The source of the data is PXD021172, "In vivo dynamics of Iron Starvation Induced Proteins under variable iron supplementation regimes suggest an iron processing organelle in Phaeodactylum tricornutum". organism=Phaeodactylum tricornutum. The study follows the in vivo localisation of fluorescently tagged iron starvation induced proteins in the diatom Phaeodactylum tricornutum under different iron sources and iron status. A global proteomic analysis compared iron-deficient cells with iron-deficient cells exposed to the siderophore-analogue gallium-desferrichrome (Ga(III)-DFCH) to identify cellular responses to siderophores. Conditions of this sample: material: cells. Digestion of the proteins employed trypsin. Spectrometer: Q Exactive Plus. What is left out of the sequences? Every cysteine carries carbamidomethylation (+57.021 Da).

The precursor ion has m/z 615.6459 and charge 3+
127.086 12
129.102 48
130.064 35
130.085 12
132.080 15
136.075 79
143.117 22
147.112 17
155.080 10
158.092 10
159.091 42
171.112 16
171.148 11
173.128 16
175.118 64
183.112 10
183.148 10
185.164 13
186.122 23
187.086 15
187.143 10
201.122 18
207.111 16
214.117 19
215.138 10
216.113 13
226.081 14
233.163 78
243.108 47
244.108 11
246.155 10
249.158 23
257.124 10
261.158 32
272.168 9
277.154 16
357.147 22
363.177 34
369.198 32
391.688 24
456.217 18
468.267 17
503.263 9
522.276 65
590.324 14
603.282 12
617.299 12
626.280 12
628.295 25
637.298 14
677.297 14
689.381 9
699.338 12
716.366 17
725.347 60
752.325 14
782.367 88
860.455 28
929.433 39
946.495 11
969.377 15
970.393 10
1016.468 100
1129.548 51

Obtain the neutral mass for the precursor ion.
1843.916 Da, calculated as (m/z − 1.00728) × 3.

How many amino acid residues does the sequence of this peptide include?
It contains 16 residues.

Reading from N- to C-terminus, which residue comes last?
R (arginine).

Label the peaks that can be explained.
175.118 y1 +R | 369.198 y3 +GH | 468.267 y4 +V | 628.295 y5 +C | 725.347 y6 +P | 363.177 y6^2+ | 782.367 y7 +G | 391.688 y7^2+ | 929.433 y8 +F | 1016.468 y9 +S | 1129.548 y10 +I | 261.158 b2 +IF | 503.263 b4 +NQ | 617.299 b5 +N | 716.366 b6 +V | 158.092 y1-NH3 | 699.338 b6-NH3 | 233.163 a2 | 127.086 int. GP-CO | 155.080 int. GP | 173.128 int. IS-CO | 183.112 int. IS-H2O | 186.122 int. NV-CO | 201.122 int. IS | 214.117 int. NV | 243.108 int. NQ | 357.147 int. NQN | 456.217 int. NQNV

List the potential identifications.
{"IFNQNVISFGPCVGHR": 0.99}

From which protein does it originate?
Uncharacterized protein (PTTT1_LOCUS22232, A0A8J9X4N8), residues 154 to 169.

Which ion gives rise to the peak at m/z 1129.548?
It is y10 at m/z 1129.548: the last 10 residues (ISFGPCVGHR), charge 1+.

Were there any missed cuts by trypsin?
None.